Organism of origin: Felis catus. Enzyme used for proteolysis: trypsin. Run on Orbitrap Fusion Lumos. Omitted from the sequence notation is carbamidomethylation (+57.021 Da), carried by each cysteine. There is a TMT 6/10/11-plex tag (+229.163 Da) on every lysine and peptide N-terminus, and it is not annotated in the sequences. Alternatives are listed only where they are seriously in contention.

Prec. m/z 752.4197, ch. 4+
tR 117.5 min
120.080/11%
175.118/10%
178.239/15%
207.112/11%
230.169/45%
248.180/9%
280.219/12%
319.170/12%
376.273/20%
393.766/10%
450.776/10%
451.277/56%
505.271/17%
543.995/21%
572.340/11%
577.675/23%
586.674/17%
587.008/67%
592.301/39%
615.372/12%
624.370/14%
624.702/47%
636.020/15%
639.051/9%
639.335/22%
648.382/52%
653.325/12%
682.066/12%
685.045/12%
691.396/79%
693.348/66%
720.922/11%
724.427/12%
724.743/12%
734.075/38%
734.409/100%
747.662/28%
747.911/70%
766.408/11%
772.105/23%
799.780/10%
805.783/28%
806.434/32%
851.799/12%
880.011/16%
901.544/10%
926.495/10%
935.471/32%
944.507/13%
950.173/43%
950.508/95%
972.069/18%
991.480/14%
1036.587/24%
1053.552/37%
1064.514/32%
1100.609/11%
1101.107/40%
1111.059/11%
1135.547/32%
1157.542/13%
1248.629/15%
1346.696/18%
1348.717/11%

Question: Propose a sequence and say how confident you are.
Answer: KQADLEKEELAEELTSSVSGR (confident, 99%)

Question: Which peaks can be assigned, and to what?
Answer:
mz,ion
175.118,y1
230.169,cleaved tag
319.170,y3
393.766,b3^2+
451.277,b4^2+
505.271,y5
543.995,b8^3+
572.340,b6^2+
587.008,b9^3+
592.301,y6
624.702,b10^3+
648.382,b11^3+
691.396,b12^3+
693.348,y7
734.409,b13^3+
747.911,prec-H2O^4+
772.105,b14^3+
805.783,b15^3+
806.434,y8
880.011,b9^2+
901.544,b4
935.471,y9
972.069,b11^2+
1036.587,b12^2+
1053.552,y17^2+
1064.514,y10
1101.107,b13^2+
1111.059,y18^2+
1135.547,y11
1248.629,y12

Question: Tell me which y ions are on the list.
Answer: y1, y3, y5, y6, y7, y8, y9, y10, y11, y12, y17 and y18.

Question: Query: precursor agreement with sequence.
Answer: That is an error of +0.2 ppm, since the calculated m/z is 752.4195.

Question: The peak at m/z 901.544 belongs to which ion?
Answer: The annotation at m/z 901.544 is b4, which stands for the first 4 residues (KQAD), charge 1+.

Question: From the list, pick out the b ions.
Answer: b3, b4, b6, b8, b9, b10, b11, b12, b13, b14 and b15.